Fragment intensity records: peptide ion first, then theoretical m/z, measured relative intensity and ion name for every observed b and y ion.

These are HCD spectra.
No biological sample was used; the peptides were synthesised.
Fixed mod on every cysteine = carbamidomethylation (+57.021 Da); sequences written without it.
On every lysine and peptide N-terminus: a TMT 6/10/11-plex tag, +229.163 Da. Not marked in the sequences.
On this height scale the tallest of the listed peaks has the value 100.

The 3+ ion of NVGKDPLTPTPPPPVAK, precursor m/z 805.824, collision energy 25
-----
[370.7470,11] = y5++
[376.2757,3] = y1
[419.2734,8] = y6++
[429.2841,1] = b4++
[443.2816,2] = b2
[447.3128,1] = y2
[467.7998,100] = y7++
[486.7976,63] = b5++
[566.8500,5] = y9++
[591.8660,12] = b7++
[617.3738,2] = y10++
[642.3898,43] = b8++
[643.4340,4] = y4
[690.9162,2] = b9++
[722.4423,2] = y12++
[740.4868,12] = y5
[741.4401,56] = b10++
[789.9664,4] = b11++
[837.5396,15] = y6
[934.5923,29] = y7
[972.5878,6] = b5
[987.0954,2] = y15++
[1035.6400,2] = y8
[1036.6296,2] = y16++
[1132.6927,15] = y9
[1182.7247,3] = b7
[1233.7405,2] = y10
[1283.7723,5] = b8
[1443.8773,6] = y12
[1481.8728,9] = b10
-----

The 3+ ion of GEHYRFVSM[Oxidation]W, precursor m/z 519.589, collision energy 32
-----
[205.0972,20] = y1
[277.1502,4] = b3++
[352.1326,3] = y2
[358.6819,1] = b4++
[416.2343,17] = b2
[436.7325,20] = b5++
[439.1646,1] = y3
[510.2667,18] = b6++
[553.2932,8] = b3
[559.8008,39] = b7++
[603.3169,100] = b8++
[676.8346,66] = b9++
[716.3565,2] = b4
[841.4025,2] = y6
[1004.4658,3] = y7
[1205.6265,3] = b8
-----

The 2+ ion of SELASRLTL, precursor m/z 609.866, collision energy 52
-----
[132.1019,7] = y1
[233.1496,14] = y2
[317.2022,25] = b1
[437.2532,3] = b6++
[446.2448,100] = b2
[502.3347,2] = y4
[559.3289,52] = b3
[589.3668,2] = y5
[630.3660,28] = b4
[660.4039,5] = y6
[717.3980,9] = b5
[773.4880,3] = y7
-----

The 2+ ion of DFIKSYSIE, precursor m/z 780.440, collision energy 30
-----
[148.0604,2] = y1
[261.1445,3] = y2
[345.1971,29] = b1
[348.1765,1] = y3
[481.8074,23] = b4++
[492.2656,10] = b2
[525.3234,20] = b5++
[605.3496,11] = b3
[606.8551,53] = b6++
[650.3711,100] = b7++
[706.9131,87] = b8++
[955.5298,8] = y6
[962.6075,2] = b4
[1068.6139,4] = y7
[1212.7029,1] = b6
[1215.6823,8] = y8
-----